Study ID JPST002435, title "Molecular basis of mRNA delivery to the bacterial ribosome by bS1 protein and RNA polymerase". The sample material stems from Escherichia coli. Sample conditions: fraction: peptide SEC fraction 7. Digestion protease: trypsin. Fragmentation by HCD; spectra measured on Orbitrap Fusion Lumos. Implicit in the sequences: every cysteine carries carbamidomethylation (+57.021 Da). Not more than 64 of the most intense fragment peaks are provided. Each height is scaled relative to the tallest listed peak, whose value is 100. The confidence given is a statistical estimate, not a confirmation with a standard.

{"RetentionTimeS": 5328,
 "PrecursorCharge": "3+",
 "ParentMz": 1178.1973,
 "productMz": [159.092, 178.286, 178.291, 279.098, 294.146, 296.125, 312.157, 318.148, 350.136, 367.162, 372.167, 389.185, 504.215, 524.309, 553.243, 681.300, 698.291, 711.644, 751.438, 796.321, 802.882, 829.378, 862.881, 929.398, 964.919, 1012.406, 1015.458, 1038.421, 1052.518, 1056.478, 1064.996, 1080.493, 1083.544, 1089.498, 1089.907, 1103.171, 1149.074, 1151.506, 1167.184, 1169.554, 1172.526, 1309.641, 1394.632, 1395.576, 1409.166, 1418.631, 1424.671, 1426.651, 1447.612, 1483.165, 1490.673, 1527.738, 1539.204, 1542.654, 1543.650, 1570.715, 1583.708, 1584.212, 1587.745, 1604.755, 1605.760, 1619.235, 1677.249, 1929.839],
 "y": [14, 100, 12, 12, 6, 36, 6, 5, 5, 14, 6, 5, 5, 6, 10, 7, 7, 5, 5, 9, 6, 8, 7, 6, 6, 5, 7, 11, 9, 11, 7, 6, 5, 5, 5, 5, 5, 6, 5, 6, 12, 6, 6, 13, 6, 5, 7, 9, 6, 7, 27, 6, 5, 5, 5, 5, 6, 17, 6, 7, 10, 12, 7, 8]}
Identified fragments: 159.092 is immonium W | 279.098 is y2-NH3 | 296.125 is y2 | 318.148 is b3 | 350.136 is y3-NH3 | 367.162 is y3 | 372.167 is int. WAN | 389.185 is b4 | 504.215 is b5 | 553.243 is y4 | 681.300 is y5 | 796.321 is b7 | 802.882 is y13(2+) | 1038.421 is b9 | 1151.506 is b10 | 1172.526 is p-NH3(3+) | 1395.576 is b12 | 1426.651 is b25(2+) | 1490.673 is b26(2+) | 1542.654 is b13 | 1543.650 is b13+i | 1583.708 is b27(2+) | 1584.212 is b27(2+)+i | 1604.755 is y13 | 1605.760 is y13+i | 1619.235 is b28(2+)
Leading candidate: VM(+15.99)AADYENQLDEFSLDAPIVAHENYQWANY
Chance of being right: 0.90
Calculated monoisotopic mass: 3531.5565 Da
Mass error: +3.8 ppm
Intensity explained: 45%
Bonds covered: 13 of 29
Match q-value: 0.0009
Measured neutral mass: 3531.570 Da
Termini: one end was not made by the enzyme
Order not fixed by the main ion series: V1-A3, Y6-E7, N8-Q9, D11-E12, S14-A17, P18-Y25, N29-Y30